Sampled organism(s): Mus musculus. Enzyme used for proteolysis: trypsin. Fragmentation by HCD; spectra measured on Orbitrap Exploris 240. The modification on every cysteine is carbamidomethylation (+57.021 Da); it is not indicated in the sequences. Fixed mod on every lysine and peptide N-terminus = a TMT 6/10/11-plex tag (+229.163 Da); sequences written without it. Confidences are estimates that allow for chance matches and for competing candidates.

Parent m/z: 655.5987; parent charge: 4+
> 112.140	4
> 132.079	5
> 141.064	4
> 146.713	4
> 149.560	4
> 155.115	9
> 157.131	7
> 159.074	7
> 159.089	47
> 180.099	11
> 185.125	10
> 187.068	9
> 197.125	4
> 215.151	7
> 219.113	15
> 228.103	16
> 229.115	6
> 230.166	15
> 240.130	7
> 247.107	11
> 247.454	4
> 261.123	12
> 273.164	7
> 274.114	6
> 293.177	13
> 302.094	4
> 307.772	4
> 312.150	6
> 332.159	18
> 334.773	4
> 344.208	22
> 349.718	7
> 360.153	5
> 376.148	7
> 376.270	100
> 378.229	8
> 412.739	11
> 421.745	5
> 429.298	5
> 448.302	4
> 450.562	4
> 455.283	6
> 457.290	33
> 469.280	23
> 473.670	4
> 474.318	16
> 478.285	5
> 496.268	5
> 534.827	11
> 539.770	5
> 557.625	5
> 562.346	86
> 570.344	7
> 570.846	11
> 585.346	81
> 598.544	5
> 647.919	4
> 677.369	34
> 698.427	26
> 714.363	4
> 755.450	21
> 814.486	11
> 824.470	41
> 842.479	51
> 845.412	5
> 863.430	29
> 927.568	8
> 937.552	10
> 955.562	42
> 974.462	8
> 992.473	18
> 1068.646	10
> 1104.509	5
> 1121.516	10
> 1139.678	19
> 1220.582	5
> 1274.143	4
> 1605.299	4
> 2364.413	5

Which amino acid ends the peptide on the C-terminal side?
Lysine [K].

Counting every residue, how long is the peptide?
Length: 19 residues.

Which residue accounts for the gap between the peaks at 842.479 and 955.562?
Gap: 113.083 | Match: leucine or isoleucine (L/I) | Residue mass: 113.084

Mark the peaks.
376.270	y1 +K
562.346	y2 +W
677.369	y3 +D
863.430	y5 +GE
992.473	y6 +E
1121.516	y7 +E
1220.582	y8 +V
344.208	b1 +N
457.290	b2 +I
585.346	b3 +Q
698.427	b4 +L
755.450	b5 +G
842.479	b6 +S
955.562	b7 +L
1068.646	b8 +I
1139.678	b9 +A
273.164	y2-17(2+)
974.462	y6-18
824.470	b6-18
937.552	b7-18
429.298	a2
814.486	a6
927.568	a7
157.131	int IA-28
159.074	int EG-28
185.125	int IA
187.068	int EG
219.113	int M[+15.9949]V-28
229.115	int VE
247.107	int M[+15.9949]V
261.123	int LM[+15.9949]
302.094	int GED
332.159	int ALM[+15.9949]
376.148	int M[+15.9949]VE
159.089	Imm-W
230.166	whole tag

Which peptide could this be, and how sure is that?
NIQLGSLIALM[+15.9949]VEEGEDWK
Match confidence: 99%

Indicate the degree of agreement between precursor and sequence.
The m/z calculates to 655.6081, so the error is -14.3 ppm.